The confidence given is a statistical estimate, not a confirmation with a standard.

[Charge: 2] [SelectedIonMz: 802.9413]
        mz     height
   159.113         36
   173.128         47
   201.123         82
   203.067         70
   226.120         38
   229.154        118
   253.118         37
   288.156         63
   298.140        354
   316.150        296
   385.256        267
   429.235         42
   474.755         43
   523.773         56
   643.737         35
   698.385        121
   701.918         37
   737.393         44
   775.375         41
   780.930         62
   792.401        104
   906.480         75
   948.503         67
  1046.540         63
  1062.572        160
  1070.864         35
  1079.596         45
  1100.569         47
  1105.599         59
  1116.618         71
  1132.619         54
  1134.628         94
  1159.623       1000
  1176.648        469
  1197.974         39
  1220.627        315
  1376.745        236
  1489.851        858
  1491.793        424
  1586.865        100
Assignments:
229.15  y2 +PL
385.26  y3 +R
698.39  y6 +PTD
1079.60  y9 +PQR
1176.65  y10 +P
701.92  y12++ +II
1489.85  y13 +S
203.07  b2 +DS
316.15  b3 +I
429.24  b4 +I
1105.60  b10
1220.63  b11 +D
737.39  b13++ +RP
1062.57  y9-NH3
1159.62  y10-NH3
298.14  b3-H2O
288.16  a3
173.13  int. SI-CO
201.12  int. SI
226.12  int. PQ
Potential peptides:
1) DSIIPPQRPTDRPL, probability 99%
PTMs: none
Elemental formula: C70H117N21O22
Error: -0.1 ppm
Matched intensity: 72%
Backbone bonds with an ion: 10 of 13
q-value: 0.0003
Protein match: Elongation factor 1-alpha (eef-1A.1, P53013)
Position in protein: 233-246
Measured neutral mass: 1603.868 Da

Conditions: The sample under study is from Caenorhabditis elegans. The sample: strain: syp-4::ha(ie29); gfp::cosa-1(meIs8); genotype: HA-tagged SYP-4, GFP-tagged COSA-1; material: meiotic nuclei from germline; time: young adult (48 hours after L1); medium: peptone-enriched nematode growth medium with E. coli OP50; treatment: bait: anti-HA antibody (SYP-4::HA); extract: anti-HA immunoprecipitation, in-gel digestion. Proteins were proteolysed with chymotrypsin.